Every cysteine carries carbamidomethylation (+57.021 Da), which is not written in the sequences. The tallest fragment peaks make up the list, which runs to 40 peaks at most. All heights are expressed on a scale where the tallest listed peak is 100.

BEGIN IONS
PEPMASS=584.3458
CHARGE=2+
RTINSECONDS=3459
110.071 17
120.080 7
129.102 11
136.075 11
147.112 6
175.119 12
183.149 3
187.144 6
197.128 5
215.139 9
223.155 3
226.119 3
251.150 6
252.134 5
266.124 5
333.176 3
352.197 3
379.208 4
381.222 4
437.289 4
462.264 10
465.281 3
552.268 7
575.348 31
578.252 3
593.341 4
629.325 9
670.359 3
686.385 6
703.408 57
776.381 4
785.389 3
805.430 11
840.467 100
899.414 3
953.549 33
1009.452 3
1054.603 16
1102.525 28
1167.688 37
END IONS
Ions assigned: imm(H) 110.071; y1 175.119; a2 187.144; b2-H2O 197.128; b2 215.139; int LH-CO 223.155; int LH 251.150; int HQ 266.124; int TLH 352.197; int LHQ 379.208; a4 437.289; y4 462.264; b4 465.281; y5 575.348; b5 593.341; y6-NH3 686.385; y6 703.408; y7 840.467; y8 953.549; y9 1054.603; p 1167.688
Candidate sequences:
#1 LTLHQLSVTR (confidence 0.99)
Molecular formula: C51H90N16O15
Calculated monoisotopic mass: 1166.6772 Da
Explained intensity: 75%
Cleavages seen: 7 of 9
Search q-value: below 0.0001
Source protein: Uncharacterized protein (g.34698, A0A1B6GLX9)
Order not shown by the fragments: S7-T9

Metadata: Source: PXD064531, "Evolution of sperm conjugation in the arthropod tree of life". The proteins underwent trypsin digestion. Spectra from Orbitrap Fusion Lumos.